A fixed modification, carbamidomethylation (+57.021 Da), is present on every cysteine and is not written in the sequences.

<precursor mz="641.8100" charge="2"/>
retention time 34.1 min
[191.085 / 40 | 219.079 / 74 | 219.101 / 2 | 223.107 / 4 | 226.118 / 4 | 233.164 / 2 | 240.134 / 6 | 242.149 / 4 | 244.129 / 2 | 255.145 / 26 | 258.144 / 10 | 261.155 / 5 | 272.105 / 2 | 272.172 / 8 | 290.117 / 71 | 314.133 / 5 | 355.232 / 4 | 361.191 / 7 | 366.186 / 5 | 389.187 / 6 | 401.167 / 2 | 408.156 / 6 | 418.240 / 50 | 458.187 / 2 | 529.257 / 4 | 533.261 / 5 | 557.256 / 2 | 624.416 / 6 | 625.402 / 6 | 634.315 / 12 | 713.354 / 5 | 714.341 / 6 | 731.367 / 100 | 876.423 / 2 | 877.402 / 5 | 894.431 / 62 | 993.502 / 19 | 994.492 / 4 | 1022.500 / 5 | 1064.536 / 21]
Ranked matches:
* SMAVYPTDSGVR | very high
Elemental formula: C54H87N15O19S
Calculated mass: 1281.6023 Da
Matched intensity: 82%
Backbone bonds with an ion: 6 of 11
Organism: Leishmania mexicana
Observed mass: 1281.605 Da
Residues the ladder does not order: S1-M2, T7-D8, S9-R12
Annotated peaks:
191.085,a2+
219.079,b2+
226.118,internal SGV-H2O
244.129,internal SGV
272.105,b3-H2O+
290.117,b3+
314.133,internal PTD
361.191,a4+
366.186,y7++
389.187,b4+
401.167,internal PTDS
418.240,y4+
458.187,internal PTDSG
557.256,internal PTDSGV
634.315,y6+
713.354,y7-H2O+
714.341,y7-NH3+
731.367,y7+
876.423,y8-H2O+
877.402,y8-NH3+
894.431,y8+
993.502,y9+
1064.536,y10+

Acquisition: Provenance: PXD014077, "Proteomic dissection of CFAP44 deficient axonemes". The sample was taken from Leishmania mexicana MHOM/GT/2001/U1103. Experimental condition: strain: MHOM/GT/2001/U1103 Cas9 T7; material: flagellar skeletons (axonemes) of promastigotes; genotype: parental (Cas9 T7); extract: detergent- and salt-insoluble flagellar skeleton fraction. Cleaved with trypsin. Mass spectrometer Q Exactive, fragmentation HCD.